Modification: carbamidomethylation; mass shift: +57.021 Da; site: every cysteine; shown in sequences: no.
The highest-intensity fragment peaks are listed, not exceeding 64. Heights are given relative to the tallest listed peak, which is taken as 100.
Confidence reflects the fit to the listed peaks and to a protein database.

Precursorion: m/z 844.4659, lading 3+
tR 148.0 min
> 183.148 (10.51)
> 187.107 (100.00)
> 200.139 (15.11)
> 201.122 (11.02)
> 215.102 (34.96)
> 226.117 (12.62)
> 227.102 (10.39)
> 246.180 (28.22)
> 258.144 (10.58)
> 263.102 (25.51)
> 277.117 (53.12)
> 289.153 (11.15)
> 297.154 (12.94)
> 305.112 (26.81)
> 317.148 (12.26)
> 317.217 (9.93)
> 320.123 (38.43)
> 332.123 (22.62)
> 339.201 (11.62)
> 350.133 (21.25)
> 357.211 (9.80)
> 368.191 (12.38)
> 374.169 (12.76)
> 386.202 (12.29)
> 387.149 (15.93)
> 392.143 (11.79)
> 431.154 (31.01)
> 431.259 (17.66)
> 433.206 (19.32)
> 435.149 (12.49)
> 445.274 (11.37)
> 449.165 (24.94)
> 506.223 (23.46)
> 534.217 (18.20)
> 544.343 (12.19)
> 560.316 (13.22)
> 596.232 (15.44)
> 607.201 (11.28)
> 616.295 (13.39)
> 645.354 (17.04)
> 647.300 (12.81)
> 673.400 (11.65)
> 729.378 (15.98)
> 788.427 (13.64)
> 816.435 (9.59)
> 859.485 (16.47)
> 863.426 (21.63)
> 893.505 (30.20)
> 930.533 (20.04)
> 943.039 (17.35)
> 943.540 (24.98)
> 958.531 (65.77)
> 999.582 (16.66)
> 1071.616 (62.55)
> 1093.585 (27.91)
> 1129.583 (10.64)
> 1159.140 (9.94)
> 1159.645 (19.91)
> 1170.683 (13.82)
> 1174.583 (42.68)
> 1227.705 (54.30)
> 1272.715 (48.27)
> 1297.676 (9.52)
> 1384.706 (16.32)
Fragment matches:
ion	m/z
y2	246.180
y3	317.217
y4	431.259
y5	544.343
y11	1272.715
y17(2+)	893.505
y18(2+)	943.039
y19(2+)	999.582
y22(2+)	1159.140
b2	215.102
b4	387.149
b5	534.217
b6	647.300
a2	187.107
a5	506.223
internal DGF	320.123
internal PEF	374.169
internal DGFL	433.206
internal PEFIE	616.295
internal PEFIEI	729.378
y18(2+) M+1	943.540
y22(2+) M+1	1159.645
Assignment: DVDGFLVGGASLKPEFIEIINAKV (very likely, 90%)
Mods: none; Chemical formula: C117H187N27O35; Calculated monoisotopic mass: 2530.3683 Da; Explained intensity: 39%; Cleavages seen: 10 of 23; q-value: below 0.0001; From protein: Triosephosphate isomerase (TPI1, A0A671Y7U2); Residues: 215-238; Measured neutral mass: 2530.376 Da

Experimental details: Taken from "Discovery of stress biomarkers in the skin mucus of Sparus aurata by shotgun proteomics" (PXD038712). The material is from Sparus aurata. Experimental condition: material: skin mucus; treatment: hypoxia. Proteolysis: trypsin. Acquisition instrument: Q Exactive.